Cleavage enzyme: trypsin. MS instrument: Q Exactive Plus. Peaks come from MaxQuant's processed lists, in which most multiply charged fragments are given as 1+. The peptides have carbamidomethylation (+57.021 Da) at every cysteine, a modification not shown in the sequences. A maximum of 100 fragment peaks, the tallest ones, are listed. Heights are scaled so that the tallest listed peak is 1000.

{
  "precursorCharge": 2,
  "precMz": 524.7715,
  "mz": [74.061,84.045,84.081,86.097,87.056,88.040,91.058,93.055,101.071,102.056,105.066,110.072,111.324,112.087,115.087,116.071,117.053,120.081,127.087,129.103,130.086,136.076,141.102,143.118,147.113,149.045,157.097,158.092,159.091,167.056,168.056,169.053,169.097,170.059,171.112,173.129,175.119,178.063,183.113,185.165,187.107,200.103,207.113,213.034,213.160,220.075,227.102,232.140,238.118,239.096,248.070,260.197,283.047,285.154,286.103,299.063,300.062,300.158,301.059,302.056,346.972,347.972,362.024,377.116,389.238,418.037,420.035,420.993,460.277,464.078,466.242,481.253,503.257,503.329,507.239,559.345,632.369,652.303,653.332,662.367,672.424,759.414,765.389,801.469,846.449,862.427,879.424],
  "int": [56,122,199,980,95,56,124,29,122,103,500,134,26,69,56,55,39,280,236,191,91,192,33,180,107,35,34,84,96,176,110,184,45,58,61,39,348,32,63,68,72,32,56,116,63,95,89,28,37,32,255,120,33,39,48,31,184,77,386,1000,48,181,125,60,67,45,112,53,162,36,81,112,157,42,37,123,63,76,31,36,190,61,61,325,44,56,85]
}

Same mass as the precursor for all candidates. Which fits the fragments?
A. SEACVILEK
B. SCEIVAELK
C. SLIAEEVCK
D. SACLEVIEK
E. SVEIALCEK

SCEIVAELK (B). Matched fragment ions of the b and y series: 3 for A, 10 for B, 2 for C, 3 for D and 4 for E.

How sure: 0.99
Fragment ions: 84.045 -> immonium E-18, 84.081 -> immonium K-17, 86.097 -> immonium L/I, 102.056 -> immonium E, 129.103 -> y1-18, 130.086 -> y1-17, 147.113 -> y1, 220.075 -> a2, 248.070 -> b2, 260.197 -> y2, 377.116 -> b3, 389.238 -> y3, 460.277 -> y4, 481.253 -> y8^2+, 559.345 -> y5, 672.424 -> y6, 801.469 -> y7